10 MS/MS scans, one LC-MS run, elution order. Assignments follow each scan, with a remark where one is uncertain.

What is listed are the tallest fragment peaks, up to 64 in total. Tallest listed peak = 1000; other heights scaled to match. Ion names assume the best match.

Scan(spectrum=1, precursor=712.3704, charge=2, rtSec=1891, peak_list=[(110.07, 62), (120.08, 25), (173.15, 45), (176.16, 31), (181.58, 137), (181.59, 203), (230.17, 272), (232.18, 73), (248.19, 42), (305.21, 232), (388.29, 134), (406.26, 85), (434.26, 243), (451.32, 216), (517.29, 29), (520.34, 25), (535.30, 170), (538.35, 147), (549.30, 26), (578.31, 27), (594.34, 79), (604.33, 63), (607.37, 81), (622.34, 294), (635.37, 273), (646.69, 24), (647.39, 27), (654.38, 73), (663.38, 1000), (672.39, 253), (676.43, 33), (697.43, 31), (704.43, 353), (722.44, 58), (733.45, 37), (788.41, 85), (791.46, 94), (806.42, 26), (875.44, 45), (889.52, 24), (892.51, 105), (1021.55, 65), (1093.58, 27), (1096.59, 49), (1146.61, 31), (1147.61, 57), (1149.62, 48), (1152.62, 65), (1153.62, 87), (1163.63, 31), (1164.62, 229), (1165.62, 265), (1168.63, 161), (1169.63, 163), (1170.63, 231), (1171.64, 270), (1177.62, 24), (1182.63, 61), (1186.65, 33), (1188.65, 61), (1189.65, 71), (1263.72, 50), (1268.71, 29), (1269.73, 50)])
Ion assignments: [(451.32, "y1 +K[+304.2071]"), (538.35, "y2 +S"), (434.26, "b1 +[+304.2071]-E"), (535.30, "b2 +T"), (622.34, "b3 +S"), (520.34, "y2-H2O"), (607.37, "y3-H3PO4"), (704.43, "y4-H3PO4"), (791.46, "y5-H3PO4"), (892.51, "y6-H3PO4"), (517.29, "b2-H2O"), (604.33, "b3-H2O"), (788.41, "b5-H3PO4"), (875.44, "b6-H3PO4"), (406.26, "a1"), (594.34, "a3"), (663.38, "p-H3PO4 2+"), (305.21, "intact tag")]
Interpretation: [+304.2071]-ETSPS[+79.9663]SK[+304.2071] (prob. 85%); or [+304.2071]-ETSPSS[+79.9663]K[+304.2071] (prob. 5%); or [+304.2071]-ETS[+79.9663]PSSK[+304.2071] (prob. 5%)
These differ only in where the modification sits.
Chemical formula: C45[13C]14H101N10[15N]4O23P
Measured neutral mass: 1422.726 Da
Stretches of unproven order: P4-S5

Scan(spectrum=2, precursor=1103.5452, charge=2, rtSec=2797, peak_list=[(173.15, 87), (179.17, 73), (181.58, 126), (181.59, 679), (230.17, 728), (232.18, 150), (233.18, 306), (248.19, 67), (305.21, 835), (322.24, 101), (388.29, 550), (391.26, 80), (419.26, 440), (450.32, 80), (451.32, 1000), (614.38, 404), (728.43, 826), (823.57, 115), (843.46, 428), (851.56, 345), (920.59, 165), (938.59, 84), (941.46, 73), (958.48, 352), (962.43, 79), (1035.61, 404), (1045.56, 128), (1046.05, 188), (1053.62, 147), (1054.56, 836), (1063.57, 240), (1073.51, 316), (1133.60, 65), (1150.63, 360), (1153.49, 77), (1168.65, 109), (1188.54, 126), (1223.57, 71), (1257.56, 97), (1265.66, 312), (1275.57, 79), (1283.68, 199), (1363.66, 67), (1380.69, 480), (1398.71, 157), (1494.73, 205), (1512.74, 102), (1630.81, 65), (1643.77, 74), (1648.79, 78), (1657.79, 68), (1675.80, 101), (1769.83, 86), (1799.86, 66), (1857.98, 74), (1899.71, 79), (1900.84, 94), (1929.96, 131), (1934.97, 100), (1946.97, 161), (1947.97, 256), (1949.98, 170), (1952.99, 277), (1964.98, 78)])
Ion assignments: [(451.32, "y1 +K[+304.2071]"), (614.38, "y2 +Y"), (728.43, "y3 +N"), (843.46, "y4 +D"), (958.48, "y5 +D"), (1073.51, "y6 +D"), (1188.54, "y7 +D"), (419.26, "b1 +[+304.2071]-N"), (851.56, "b2 +K[+304.2071]"), (941.46, "y5-NH3"), (1257.56, "y8-H3PO4"), (1769.83, "y9-H2O"), (920.59, "b3-H3PO4"), (1035.61, "b4-H3PO4"), (1150.63, "b5-H3PO4"), (1265.66, "b6-H3PO4"), (1380.69, "b7-H3PO4"), (1494.73, "b8-H3PO4"), (1657.79, "b9-H3PO4"), (391.26, "a1"), (823.57, "a2"), (1054.56, "p-H3PO4 2+"), (305.21, "intact tag")]
Interpretation: [+304.2071]-NK[+304.2071]S[+79.9663]DDDDNYK[+304.2071] (prob. 99%)
Chemical formula: C72[13C]21H148N17[15N]6O35P
Measured neutral mass: 2205.076 Da
Stretches of unproven order: none

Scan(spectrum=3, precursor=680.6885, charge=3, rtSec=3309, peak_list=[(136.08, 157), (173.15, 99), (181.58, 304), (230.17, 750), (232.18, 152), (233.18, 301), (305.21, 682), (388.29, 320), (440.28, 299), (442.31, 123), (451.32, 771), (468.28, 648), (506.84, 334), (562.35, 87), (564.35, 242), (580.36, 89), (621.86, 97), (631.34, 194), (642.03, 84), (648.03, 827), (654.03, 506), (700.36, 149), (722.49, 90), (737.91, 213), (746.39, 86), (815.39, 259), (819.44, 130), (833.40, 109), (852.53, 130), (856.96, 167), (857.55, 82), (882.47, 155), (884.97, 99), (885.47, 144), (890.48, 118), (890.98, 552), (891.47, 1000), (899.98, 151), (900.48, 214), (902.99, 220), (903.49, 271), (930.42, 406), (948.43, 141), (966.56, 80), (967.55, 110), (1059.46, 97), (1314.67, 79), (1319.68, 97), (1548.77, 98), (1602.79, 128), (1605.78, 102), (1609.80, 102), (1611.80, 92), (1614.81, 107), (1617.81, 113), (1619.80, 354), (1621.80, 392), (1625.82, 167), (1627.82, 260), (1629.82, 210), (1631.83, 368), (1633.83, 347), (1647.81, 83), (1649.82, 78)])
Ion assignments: [(451.32, "y1 +K[+304.2071]"), (442.31, "y2 2+ +K[+304.2071]"), (506.84, "y3 2+ +E"), (564.35, "y4 2+ +D"), (621.86, "y5 2+ +D"), (468.28, "b1 +[+304.2071]-Y"), (631.34, "b2 +Y"), (737.91, "y7-H3PO4 2+"), (700.36, "b3-H3PO4"), (815.39, "b4-H3PO4"), (930.42, "b5-H3PO4"), (1059.46, "b6-H3PO4"), (746.39, "b7-H3PO4 2+"), (440.28, "a1"), (648.03, "p-H3PO4 3+"), (136.08, "Y immonium"), (305.21, "intact tag")]
Interpretation: [+304.2071]-YYS[+79.9663]DDEK[+304.2071]K[+304.2071] (prob. 99%)
Chemical formula: C70[13C]21H142N13[15N]6O30P
Measured neutral mass: 2039.044 Da
Stretches of unproven order: none

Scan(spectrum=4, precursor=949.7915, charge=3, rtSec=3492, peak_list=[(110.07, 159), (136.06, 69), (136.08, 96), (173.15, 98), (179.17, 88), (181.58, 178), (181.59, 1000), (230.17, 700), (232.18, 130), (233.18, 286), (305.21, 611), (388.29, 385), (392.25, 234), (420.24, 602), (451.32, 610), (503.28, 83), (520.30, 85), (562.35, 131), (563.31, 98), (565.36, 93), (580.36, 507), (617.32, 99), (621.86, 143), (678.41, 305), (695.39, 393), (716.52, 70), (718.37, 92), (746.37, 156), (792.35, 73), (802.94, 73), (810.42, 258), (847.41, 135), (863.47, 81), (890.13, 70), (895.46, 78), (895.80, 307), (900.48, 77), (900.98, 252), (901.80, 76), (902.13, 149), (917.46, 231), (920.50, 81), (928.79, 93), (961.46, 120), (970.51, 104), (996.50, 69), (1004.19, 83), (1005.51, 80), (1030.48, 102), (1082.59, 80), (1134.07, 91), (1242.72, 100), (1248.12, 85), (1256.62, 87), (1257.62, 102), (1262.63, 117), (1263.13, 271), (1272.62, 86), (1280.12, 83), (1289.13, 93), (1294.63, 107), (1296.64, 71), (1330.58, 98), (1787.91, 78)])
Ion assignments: [(451.32, "y1 +K[+304.2071]"), (580.36, "y2 +E"), (695.39, "y3 +D"), (810.42, "y4 +D"), (1242.72, "y5 +K[+304.2071]"), (621.86, "y5 2+"), (678.41, "y6 2+ +I"), (420.24, "b1 +[+304.2071]-D"), (562.35, "y2-H2O"), (970.51, "y12-H3PO4 2+"), (503.28, "b2-CH4SO"), (617.32, "b3-CH4SO"), (746.37, "b4-CH4SO"), (792.35, "b4-H2O"), (392.25, "a1"), (305.21, "intact tag")]
Interpretation: [+304.2071]-DM[+15.9949]NET[+79.9663]NSNADIK[+304.2071]DDEK[+304.2071] (prob. 70%); or [+304.2071]-DM[+15.9949]NETNS[+79.9663]NADIK[+304.2071]DDEK[+304.2071] (prob. 30%)
These differ only in where the modification sits.
Measured neutral mass: 2846.353 Da

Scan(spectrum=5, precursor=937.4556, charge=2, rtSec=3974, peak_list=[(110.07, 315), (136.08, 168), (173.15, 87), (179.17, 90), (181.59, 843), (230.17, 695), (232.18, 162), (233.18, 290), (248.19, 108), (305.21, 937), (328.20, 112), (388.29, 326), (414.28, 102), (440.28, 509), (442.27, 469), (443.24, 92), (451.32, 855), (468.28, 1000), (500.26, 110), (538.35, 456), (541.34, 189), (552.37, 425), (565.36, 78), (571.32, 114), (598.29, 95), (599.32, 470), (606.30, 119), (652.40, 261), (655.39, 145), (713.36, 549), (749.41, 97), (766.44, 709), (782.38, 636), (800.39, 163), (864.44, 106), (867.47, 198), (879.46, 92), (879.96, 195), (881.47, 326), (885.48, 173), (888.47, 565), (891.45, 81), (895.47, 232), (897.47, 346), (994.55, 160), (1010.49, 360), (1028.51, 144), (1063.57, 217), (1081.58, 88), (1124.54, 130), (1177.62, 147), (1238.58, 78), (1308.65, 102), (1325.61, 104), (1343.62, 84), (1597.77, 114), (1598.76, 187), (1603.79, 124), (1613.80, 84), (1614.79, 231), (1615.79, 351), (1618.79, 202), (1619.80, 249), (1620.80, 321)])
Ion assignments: [(451.32, "y1 +K[+304.2071]"), (538.35, "y2 +S"), (652.40, "y3 +N"), (766.44, "y4 +N"), (881.47, "y5 +D"), (994.55, "y6 +I"), (468.28, "b1 +[+304.2071]-Y"), (599.32, "b2 +M"), (713.36, "b3 +N"), (749.41, "y4-NH3"), (864.44, "y5-NH3"), (1063.57, "y7-H3PO4"), (1177.62, "y8-H3PO4"), (1308.65, "y9-H3PO4"), (782.38, "b4-H3PO4"), (895.47, "b5-H3PO4"), (1010.49, "b6-H3PO4"), (1124.54, "b7-H3PO4"), (1238.58, "b8-H3PO4"), (1325.61, "b9-H3PO4"), (440.28, "a1"), (571.32, "a2"), (888.47, "p-H3PO4 2+"), (136.08, "Y immonium"), (305.21, "intact tag")]
Interpretation: [+304.2071]-YMNS[+79.9663]IDNNSK[+304.2071] (prob. 99%)
Chemical formula: C64[13C]14H127N16[15N]4O28PS
Measured neutral mass: 1872.897 Da
Stretches of unproven order: none

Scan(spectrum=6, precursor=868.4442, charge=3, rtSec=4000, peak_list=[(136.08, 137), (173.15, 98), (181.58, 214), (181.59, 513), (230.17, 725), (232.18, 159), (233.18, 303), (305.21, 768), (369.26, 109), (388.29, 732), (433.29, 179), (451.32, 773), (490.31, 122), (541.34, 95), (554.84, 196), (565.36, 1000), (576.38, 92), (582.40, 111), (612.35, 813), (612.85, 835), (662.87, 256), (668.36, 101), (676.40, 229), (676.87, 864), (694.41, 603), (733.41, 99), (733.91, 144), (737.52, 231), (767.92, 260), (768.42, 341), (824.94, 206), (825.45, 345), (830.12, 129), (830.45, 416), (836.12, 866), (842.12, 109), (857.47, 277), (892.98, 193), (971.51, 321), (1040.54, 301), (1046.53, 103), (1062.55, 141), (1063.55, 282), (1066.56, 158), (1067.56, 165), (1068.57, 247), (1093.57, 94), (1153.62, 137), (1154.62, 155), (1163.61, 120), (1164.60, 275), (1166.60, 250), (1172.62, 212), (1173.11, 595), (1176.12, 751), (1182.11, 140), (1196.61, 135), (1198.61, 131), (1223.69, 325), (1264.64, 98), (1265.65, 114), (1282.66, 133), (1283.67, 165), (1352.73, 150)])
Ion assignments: [(451.32, "y1 +K[+304.2071]"), (565.36, "y2 +N"), (694.41, "y3 +E"), (857.47, "y4 +Y"), (971.51, "y5 +N"), (737.52, "b1 +[+304.2071]-K[+304.2071]"), (369.26, "b1 2+"), (433.29, "b2 2+ +Q"), (490.31, "b3 2+ +N"), (554.84, "b4 2+ +E"), (1223.69, "b5 +D"), (612.35, "b5 2+"), (1352.73, "b6 +E"), (676.87, "b6 2+"), (733.41, "b7 2+ +I"), (676.40, "y3-H2O"), (1040.54, "y6-H3PO4"), (1153.62, "y7-H3PO4"), (1282.66, "y8-H3PO4"), (668.36, "b6-NH3 2+"), (767.92, "b8-H3PO4 2+"), (824.94, "b9-H3PO4 2+"), (136.08, "Y immonium"), (305.21, "intact tag"), (612.85, "b5 2+ iso1"), (733.91, "b7 2+ iso1"), (768.42, "b8-H3PO4 2+ iso1"), (825.45, "b9-H3PO4 2+ iso1"), (1154.62, "y7-H3PO4 iso1"), (1283.67, "y8-H3PO4 iso1")]
Interpretation: [+304.2071]-K[+304.2071]QNEDEIS[+79.9663]NYENK[+304.2071] (prob. 99%)
Chemical formula: C90[13C]21H179N22[15N]6O40P
Measured neutral mass: 2602.311 Da
Stretches of unproven order: none

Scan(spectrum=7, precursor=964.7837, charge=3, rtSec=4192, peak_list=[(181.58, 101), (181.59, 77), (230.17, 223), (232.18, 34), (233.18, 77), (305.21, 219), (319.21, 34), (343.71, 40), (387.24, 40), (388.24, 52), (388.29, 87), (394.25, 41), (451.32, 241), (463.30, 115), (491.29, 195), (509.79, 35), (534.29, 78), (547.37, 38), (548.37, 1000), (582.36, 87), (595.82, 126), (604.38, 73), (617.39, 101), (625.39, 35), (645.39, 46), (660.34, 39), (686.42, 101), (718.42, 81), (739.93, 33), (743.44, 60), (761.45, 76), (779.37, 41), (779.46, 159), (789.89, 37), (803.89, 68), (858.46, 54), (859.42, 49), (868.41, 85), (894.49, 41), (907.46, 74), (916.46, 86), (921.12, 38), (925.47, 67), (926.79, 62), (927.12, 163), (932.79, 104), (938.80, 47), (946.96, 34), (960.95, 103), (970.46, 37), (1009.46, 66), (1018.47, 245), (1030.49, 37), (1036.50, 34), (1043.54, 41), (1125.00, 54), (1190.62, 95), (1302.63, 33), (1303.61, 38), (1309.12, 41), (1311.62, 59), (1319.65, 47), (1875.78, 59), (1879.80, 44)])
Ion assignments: [(451.32, "y1 +K[+304.2071]"), (548.37, "y2 +P"), (509.79, "y7 2+"), (305.21, "intact tag")]
Interpretation: [+42.0106]-M[+15.9949]SIRRSMANEGSNTNS[+79.9663]VDANAPK[+304.2071] (prob. 20%); or [+42.0106]-M[+15.9949]SIRRSMANEGS[+79.9663]NTNSVDANAPK[+304.2071] (prob. 15%); or [+42.0106]-M[+15.9949]SIRRSMANEGSNT[+79.9663]NSVDANAPK[+304.2071] (prob. 10%); or [+42.0106]-M[+15.9949]SIRRS[+79.9663]MANEGSNTNSVDANAPK[+304.2071] (prob. 5%)
These differ only in where the modification sits.
Measured neutral mass: 2891.329 Da

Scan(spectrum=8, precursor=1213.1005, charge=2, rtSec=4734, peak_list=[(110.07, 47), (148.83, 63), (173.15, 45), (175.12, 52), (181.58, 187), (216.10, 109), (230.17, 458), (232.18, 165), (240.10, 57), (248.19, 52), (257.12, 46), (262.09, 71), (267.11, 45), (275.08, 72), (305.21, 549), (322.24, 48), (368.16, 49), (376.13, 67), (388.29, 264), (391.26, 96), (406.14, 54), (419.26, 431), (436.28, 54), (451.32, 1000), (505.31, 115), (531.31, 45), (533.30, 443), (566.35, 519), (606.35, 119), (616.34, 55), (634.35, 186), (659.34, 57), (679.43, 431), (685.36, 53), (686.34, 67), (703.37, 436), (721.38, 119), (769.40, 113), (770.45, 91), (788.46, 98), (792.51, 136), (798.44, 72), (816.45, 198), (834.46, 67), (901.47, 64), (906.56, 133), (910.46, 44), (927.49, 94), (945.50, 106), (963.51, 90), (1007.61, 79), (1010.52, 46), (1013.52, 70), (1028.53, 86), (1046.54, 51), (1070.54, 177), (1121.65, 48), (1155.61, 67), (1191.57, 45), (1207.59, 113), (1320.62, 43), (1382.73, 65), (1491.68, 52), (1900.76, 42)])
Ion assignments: [(451.32, "y1 +K[+304.2071]"), (566.35, "y2 +D"), (679.43, "y3 +I"), (792.51, "y4 +I"), (906.56, "y5 +N"), (1007.61, "y6 +T"), (1121.65, "y7 +N"), (419.26, "b1 +[+304.2071]-N"), (533.30, "b2 +N"), (634.35, "b3 +T"), (721.38, "b4 +S"), (834.46, "b5 +I"), (963.51, "b6 +E"), (616.34, "b3-H2O"), (703.37, "b4-H2O"), (816.45, "b5-H2O"), (945.50, "b6-H2O"), (1046.54, "b7-H3PO4"), (1320.62, "b9-H3PO4"), (391.26, "a1"), (505.31, "a2"), (606.35, "a3"), (216.10, "internal NT"), (275.08, "internal C[+57.0215]N"), (376.13, "internal C[+57.0215]NT"), (305.21, "intact tag")]
Interpretation: [+304.2071]-NNTSIET[+79.9663]C[+57.0215]NTNIIDK[+304.2071] (prob. 95%)
Chemical formula: C85[13C]14H168N23[15N]4O38PS
Measured neutral mass: 2424.186 Da
Stretches of unproven order: T7-C8

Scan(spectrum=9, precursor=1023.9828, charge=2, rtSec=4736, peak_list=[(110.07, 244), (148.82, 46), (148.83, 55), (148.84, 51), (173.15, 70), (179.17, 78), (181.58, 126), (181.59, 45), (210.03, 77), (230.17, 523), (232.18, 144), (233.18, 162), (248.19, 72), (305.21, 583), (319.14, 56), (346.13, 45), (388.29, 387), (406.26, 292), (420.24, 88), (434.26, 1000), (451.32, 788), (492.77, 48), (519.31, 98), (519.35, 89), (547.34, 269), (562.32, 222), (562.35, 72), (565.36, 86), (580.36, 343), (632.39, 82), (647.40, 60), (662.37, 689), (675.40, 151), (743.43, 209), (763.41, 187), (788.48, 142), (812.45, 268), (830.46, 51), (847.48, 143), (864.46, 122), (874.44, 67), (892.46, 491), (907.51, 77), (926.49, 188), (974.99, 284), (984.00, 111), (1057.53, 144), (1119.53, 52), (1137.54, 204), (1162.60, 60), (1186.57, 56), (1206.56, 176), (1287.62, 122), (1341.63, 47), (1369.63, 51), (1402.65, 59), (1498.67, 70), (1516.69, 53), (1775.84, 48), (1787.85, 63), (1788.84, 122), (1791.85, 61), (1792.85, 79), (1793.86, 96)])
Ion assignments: [(451.32, "y1 +K[+304.2071]"), (580.36, "y2 +E"), (743.43, "y3 +Y"), (434.26, "b1 +[+304.2071]-E"), (547.34, "b2 +I"), (662.37, "b3 +D"), (763.41, "b4 +T"), (892.46, "b5 +E"), (1137.54, "b7 +MN"), (562.35, "y2-H2O"), (812.45, "y4-H3PO4"), (926.49, "y5-H3PO4"), (1057.53, "y6-H3PO4"), (1186.57, "y7-H3PO4"), (1287.62, "y8-H3PO4"), (1402.65, "y9-H3PO4"), (874.44, "b5-H2O"), (1119.53, "b7-H2O"), (1206.56, "b8-H3PO4"), (1369.63, "b9-H3PO4"), (1498.67, "b10-H3PO4"), (406.26, "a1"), (519.35, "a2"), (864.46, "a5"), (974.99, "p-H3PO4 2+"), (346.13, "internal DTE"), (305.21, "intact tag")]
Interpretation: [+304.2071]-EIDTEMNS[+79.9663]YEK[+304.2071] (prob. 99%)
Chemical formula: C72[13C]14H138N15[15N]4O33PS
Measured neutral mass: 2045.951 Da
Stretches of unproven order: M6-N7

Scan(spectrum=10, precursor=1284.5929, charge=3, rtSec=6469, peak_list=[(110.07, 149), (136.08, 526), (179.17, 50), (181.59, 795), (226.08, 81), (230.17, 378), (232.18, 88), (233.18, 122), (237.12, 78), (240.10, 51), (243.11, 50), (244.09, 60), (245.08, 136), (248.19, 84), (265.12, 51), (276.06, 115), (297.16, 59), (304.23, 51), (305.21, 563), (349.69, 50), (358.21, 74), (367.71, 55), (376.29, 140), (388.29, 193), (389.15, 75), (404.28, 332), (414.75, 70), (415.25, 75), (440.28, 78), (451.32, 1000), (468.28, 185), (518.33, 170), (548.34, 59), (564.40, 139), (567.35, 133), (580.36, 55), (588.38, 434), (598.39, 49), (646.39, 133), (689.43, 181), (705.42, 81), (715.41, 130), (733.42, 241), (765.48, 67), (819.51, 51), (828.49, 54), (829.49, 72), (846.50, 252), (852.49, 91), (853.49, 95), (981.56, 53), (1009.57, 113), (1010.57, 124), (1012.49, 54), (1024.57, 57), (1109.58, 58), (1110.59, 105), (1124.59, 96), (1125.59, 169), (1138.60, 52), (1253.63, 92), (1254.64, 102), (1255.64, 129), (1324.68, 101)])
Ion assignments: [(451.32, "y1 +K[+304.2071]"), (588.38, "y2 +H"), (689.43, "y3 +T"), (852.49, "y4 +Y"), (1109.58, "y6 +EQ"), (404.28, "b1 +[+304.2071]-V"), (518.33, "b2 +N"), (646.39, "b3 +Q"), (733.42, "b4 +S"), (846.50, "b5 +L"), (1009.57, "b6 +Y"), (1124.59, "b7 +D"), (1253.63, "b8 +E"), (1324.68, "b9 +A"), (715.41, "b4-H2O"), (828.49, "b5-H2O"), (376.29, "a1"), (705.42, "a4"), (226.08, "internal EN-H2O"), (237.12, "internal TY-CO"), (243.11, "internal NQ"), (244.09, "internal EN"), (245.08, "internal DE"), (265.12, "internal TY"), (276.06, "internal C[+57.0215]D"), (389.15, "internal IC[+57.0215]D"), (110.07, "H immonium"), (136.08, "Y immonium"), (305.21, "intact tag"), (853.49, "y4 iso1"), (1010.57, "b6 iso1"), (1254.64, "b8 iso1"), (1255.64, "b8 iso2")]
Interpretation: [+304.2071]-VNQSLYDEATYEENNS[+79.9663]IC[+57.0215]DIEQYTHK[+304.2071] (prob. 50%); or [+304.2071]-VNQSLYDEAT[+79.9663]YEENNSIC[+57.0215]DIEQYTHK[+304.2071] (prob. 30%); or [+304.2071]-VNQSLYDEATY[+79.9663]EENNSIC[+57.0215]DIEQYTHK[+304.2071] (prob. 20%)
These differ only in where the modification sits.
Measured neutral mass: 3850.757 Da

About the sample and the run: The sample comes from Plasmodium falciparum 3D7. Sample conditions: strain: 3D7; material: schizonts; treatment: compound 2 for 2 h then washout for 15 min; extract: phosphopeptides (SMOAC TiO2 and Fe-NTA), high pH reversed-phase fraction; tmt mix: PKG-GFP control, pkg T695A and pkg T695E lines (rapamycin treated), 3 biological x 2 technical replicates; fraction: 4. The proteins were cleaved with trypsin. Instrument: Orbitrap Eclipse; fragmentation: HCD.